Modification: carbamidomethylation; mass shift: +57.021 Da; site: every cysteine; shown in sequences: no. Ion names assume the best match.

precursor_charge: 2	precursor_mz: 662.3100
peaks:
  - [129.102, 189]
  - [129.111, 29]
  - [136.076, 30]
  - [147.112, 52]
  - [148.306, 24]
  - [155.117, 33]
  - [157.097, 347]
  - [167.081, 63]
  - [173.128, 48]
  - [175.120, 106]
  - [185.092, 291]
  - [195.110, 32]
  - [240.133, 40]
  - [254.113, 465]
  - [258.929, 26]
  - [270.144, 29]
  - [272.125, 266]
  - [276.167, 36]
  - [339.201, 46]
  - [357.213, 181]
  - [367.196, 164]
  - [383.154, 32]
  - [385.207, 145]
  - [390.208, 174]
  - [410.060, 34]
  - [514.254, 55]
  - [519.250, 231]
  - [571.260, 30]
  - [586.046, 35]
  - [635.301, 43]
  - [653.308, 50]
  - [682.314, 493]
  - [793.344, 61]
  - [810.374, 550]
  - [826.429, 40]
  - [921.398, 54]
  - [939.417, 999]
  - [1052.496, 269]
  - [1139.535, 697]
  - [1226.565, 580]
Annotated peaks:
y1 +R 175.120
y2 +T 276.167
y3 +N 390.208
y4 +E 519.250
y5 +Y 682.314
y6 +Q 810.374
y7 +E 939.417
y8 +I 1052.496
y9 +S 1139.535
y10 +S 1226.565
b2 +PS 185.092
b3 +S 272.125
b4 +I 385.207
b5 +E 514.254
y6-NH3 793.344
y7-H2O 921.398
b2-H2O 167.081
b3-H2O 254.113
b4-H2O 367.196
a2 157.097
a4 357.213
parent-H2O^2+ 653.308
imm Y 136.076
Peptide: PSSIEQYENTR (0.99)
Chemical formula: C55H86N16O22; Mass error: -3.6 ppm; Matched intensity: 89%; Cleavages seen: 10 of 10; Protein match: Trimethylguanosine synthase (TGS1, Q96RS0); Position in protein: 157-167; Species: Homo sapiens

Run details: Source organism: Homo sapiens. Acquired with HCD fragmentation.